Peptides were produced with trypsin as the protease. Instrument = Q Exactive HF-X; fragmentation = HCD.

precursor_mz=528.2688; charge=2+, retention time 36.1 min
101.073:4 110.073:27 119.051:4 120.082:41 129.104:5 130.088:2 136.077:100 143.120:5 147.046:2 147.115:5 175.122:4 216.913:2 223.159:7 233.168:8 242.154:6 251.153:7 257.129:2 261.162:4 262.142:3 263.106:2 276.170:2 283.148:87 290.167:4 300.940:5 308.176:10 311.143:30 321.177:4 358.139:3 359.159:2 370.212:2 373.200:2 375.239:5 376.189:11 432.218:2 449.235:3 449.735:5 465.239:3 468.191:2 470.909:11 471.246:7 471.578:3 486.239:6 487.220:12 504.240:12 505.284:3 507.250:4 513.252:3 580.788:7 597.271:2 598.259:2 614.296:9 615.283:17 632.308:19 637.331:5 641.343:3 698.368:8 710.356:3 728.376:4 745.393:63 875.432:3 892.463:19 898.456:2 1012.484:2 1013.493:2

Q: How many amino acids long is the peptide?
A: Its length is 8 residues.

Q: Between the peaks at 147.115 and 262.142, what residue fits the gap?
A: It works out to 115.027, which fits aspartate (D) (residue mass 115.027).

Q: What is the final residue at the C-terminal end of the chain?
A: The residue is lysine (K).

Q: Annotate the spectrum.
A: 147.115 y1+ | 262.142 y2+ | 376.189 y3+ | 632.308 y5+ | 745.393 y6+ | 373.200 y6++ | 892.463 y7+ | 311.143 b2+ | 129.104 y1-H2O+ | 130.088 y1-NH3+ | 359.159 y3-NH3+ | 486.239 y4-H2O+ | 487.220 y4-NH3+ | 614.296 y5-H2O+ | 615.283 y5-NH3+ | 875.432 y7-NH3+ | 283.148 a2+ | 233.168 internal-FL-CO | 242.154 internal-LQ | 257.129 internal-QQ | 261.162 internal-FL | 358.139 internal-QND | 370.212 internal-LQQ | 101.073 immonium Q | 120.082 immonium F | 136.077 immonium Y

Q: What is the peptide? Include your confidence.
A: {"YFLQQNDK": "99%"}
Probable co-eluting peptide: AVHLFDAQGHEVTR/3 at m/z 527.28, with 175.122 y1+ | 276.170 y2+ | 308.176 b3+ | 375.239 y3+ | 641.343 y5+ | 698.368 y6+